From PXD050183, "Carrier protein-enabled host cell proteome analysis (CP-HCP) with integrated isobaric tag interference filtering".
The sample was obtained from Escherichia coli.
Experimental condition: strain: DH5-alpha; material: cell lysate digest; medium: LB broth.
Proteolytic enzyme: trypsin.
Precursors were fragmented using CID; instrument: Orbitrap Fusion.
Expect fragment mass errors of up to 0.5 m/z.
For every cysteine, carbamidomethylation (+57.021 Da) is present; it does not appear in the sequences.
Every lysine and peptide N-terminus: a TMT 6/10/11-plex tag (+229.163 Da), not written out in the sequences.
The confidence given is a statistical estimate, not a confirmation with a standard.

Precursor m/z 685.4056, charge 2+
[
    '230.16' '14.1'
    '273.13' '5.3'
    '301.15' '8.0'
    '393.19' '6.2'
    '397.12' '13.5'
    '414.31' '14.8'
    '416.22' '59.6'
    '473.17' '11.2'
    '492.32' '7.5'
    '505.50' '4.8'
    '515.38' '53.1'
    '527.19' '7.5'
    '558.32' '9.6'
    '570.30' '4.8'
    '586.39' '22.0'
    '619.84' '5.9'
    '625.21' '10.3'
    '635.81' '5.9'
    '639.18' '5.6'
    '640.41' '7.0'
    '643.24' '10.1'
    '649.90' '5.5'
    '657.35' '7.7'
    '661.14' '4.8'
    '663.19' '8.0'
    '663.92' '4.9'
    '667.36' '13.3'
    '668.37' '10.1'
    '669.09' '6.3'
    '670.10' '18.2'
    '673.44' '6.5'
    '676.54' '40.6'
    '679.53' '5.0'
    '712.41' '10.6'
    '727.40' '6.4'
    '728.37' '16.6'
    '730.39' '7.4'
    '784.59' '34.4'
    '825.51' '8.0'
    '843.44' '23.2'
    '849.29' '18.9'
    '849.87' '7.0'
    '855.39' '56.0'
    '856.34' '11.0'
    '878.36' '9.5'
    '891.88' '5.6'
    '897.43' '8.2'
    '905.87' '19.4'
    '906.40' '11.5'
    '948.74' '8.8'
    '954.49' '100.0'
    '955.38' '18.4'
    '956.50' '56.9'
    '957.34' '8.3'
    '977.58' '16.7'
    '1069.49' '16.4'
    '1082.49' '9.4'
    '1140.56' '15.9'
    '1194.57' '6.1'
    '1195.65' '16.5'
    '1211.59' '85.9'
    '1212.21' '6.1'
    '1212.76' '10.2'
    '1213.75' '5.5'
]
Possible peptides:
  ADGIGSLLPAAR	0.99
Calculated mass: 1368.7928 Da
Error: +2.8 ppm
Matched intensity: 51%
Bond coverage: 9 of 11
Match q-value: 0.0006
From protein: Xaa-Pro dipeptidase (pepQ, Q8X8I1)
Residues: 112-123
Species: Escherichia coli
Observed mass: 1368.797 Da
Assigned peaks: 414.31: y4 | 527.19: y5 | 640.41: y6 | 727.40: y7 | 784.59: y8 | 897.43: y9 | 954.49: y10 | 1069.49: y11 | 301.15: b1 | 416.22: b2 | 473.17: b3 | 586.39: b4 | 643.24: b5 | 730.39: b6 | 843.44: b7 | 956.50: b8 | 1195.65: b11 | 397.12: y4-17 | 625.21: b5-18 | 712.41: b6-18 | 825.51: b7-18 | 273.13: a1 | 558.32: a4 | 676.54: parent-18(2+) | 955.38: y10 isotope | 957.34: b8 isotope